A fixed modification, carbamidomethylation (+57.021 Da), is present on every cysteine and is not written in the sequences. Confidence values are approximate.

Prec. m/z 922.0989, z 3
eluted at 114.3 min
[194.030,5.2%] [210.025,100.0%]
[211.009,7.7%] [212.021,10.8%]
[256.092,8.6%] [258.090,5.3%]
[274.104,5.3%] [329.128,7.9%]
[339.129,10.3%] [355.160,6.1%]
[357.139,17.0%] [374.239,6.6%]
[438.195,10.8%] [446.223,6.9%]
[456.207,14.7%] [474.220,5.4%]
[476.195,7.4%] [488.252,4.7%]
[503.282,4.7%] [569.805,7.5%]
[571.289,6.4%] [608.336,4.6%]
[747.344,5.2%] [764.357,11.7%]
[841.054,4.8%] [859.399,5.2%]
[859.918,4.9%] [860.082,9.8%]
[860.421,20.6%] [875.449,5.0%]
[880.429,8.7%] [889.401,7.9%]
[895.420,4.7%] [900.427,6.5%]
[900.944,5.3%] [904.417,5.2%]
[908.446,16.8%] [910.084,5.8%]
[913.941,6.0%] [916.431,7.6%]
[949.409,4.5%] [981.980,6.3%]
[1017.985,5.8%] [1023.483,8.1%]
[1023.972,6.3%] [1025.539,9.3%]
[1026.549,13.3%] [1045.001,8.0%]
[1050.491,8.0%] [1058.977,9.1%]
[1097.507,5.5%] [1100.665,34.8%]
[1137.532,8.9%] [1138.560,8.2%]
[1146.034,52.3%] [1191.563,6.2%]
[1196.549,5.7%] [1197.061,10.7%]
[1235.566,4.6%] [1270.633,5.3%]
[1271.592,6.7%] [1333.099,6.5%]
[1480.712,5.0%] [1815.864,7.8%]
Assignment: VN(deam)GTTPCAFPTHYEEALKDEEKAGV, probability 0.95
PTMs: deamidation on N2; Elemental formula: C120H182N30O43S; Calculated monoisotopic mass: 2763.2698 Da; Precursor error: +1.8 ppm; Matched intensity: 35%; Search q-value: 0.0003; Stretches of unproven order: N2-T4, C7-A8, T11-H12, Y13-L17, D19-E20, K22-V25
Marked peaks: 256.09: int(N(deam)GT-H2O) | 274.10: int(N(deam)GT) | 329.13: int(PCA) | 355.16: b4-H2O+ | 374.24: y4+ | 446.22: a5+ | 456.21: b5-H2O+ | 474.22: b5+ | 476.20: int(PCAF) | 503.28: y5+ | 747.34: y7+ | 859.92: y15++ | 875.45: y8+ | 908.45: y16++ | 916.43: p-NH3+++ | 949.41: b9+ | 981.98: y17++ | 1097.51: y19++ | 1137.53: y20-NH3++ | 1146.03: y20++ | 1196.55: y21++ | 1197.06: y21++ isotope | 1333.10: y24++ | 1480.71: y13+ | 1815.86: y16+

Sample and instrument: Species in the dataset: Homo sapiens and Mus musculus. The protein sample was treated with trypsin for digestion. Instrument of acquisition: Q Exactive.